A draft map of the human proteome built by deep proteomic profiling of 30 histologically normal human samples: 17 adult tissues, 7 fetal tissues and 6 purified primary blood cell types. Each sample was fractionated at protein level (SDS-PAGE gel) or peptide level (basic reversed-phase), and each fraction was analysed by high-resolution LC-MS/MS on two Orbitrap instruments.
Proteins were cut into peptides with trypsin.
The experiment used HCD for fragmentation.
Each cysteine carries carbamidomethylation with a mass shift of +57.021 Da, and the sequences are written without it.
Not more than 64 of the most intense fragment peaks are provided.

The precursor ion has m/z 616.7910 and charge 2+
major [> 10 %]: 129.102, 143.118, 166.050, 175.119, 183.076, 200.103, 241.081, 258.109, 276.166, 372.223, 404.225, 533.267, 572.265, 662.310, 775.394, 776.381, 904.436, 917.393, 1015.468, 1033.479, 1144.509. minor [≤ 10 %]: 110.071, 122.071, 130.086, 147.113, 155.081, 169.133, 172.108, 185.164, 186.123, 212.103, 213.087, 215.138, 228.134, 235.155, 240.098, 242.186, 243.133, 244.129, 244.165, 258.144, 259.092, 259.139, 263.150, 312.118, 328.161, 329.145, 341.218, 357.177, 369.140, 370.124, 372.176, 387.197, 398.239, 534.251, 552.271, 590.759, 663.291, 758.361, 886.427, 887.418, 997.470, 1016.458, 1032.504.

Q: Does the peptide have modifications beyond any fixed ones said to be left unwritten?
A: Yes. Reportable: deamidation on Q3.

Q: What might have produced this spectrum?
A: AQQ(deam)ELEEQTR
Estimated confidence: almost certain
Other possibilities: none found

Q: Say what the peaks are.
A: 175.119 y1; 276.166 y2; 404.225 y3; 533.267 y4; 662.310 y5; 775.394 y6; 904.436 y7; 1033.479 y8; 200.103 b2; 329.145 b3; 259.139 y2-NH3; 387.197 y3-NH3; 758.361 y6-NH3; 886.427 y7-H2O; 887.418 y7-NH3; 1015.468 y8-H2O; 1016.458 y8-NH3; 1144.509 y9-NH3; 572.265 y9-H2O^2; 183.076 b2-NH3; 312.118 b3-NH3; 172.108 a2; 215.138 int. EL-CO; 241.081 int. Q(deam)E-H2O; 243.133 int. EL; 258.109 int. QQ(deam); 259.092 int. Q(deam)E; 372.176 int. Q(deam)EL

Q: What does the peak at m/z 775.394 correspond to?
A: The signal at m/z 775.394 is annotated y6: the last 6 residues (LEEQTR), charge 1+.

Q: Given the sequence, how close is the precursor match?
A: The computed m/z is 616.7913; the error is therefore -0.5 ppm.